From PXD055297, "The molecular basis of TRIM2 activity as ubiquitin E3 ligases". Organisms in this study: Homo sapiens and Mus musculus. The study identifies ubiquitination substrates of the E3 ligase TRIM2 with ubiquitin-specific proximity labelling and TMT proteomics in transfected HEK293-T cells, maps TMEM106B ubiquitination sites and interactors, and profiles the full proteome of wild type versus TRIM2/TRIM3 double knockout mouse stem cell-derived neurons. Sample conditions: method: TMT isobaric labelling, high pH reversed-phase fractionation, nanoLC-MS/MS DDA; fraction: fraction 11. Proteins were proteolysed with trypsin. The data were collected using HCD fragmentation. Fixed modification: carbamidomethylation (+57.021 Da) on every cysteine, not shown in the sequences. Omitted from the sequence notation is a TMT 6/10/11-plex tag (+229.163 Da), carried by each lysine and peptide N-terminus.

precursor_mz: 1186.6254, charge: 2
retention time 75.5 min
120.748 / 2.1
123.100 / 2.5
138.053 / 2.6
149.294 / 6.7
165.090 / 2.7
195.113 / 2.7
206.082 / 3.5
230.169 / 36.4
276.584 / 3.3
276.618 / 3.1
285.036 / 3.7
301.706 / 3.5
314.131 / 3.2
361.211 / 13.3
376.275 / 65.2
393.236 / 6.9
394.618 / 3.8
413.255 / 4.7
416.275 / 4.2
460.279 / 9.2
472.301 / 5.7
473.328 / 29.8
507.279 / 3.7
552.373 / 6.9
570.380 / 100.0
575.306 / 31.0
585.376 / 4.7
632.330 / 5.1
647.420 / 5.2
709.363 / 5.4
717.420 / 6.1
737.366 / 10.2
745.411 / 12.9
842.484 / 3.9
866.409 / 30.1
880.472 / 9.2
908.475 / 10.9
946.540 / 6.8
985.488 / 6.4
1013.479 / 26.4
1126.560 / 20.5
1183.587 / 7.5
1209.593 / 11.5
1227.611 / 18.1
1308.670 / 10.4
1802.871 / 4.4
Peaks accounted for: 570.380 = y3, 376.275 = y1, 230.169 = whole tag, 866.409 = b5, 473.328 = y2, 1013.479 = b6, 1126.560 = b7, 1227.611 = b8, 745.411 = y11-17^2+, 1209.593 = b8-18, 1308.670 = b9-18, 737.366 = b4, 552.373 = y3-18, 393.236 = b1, 985.488 = a6, 1802.871 = b13, 507.279 = b2, 195.113 = int. PP
Hits:
1. YNTEEFITVYPTDPPK | 99%
PTMs: only the fixed ones
Formula: C105[13C]8H168N20[15N]2O33
Precursor error: +0.4 ppm
Explained intensity: 70%
Cleavages seen: 10 of 15
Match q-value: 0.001
Observed mass: 2371.236 Da
Order not shown by the fragments: T3-E4, V9-D13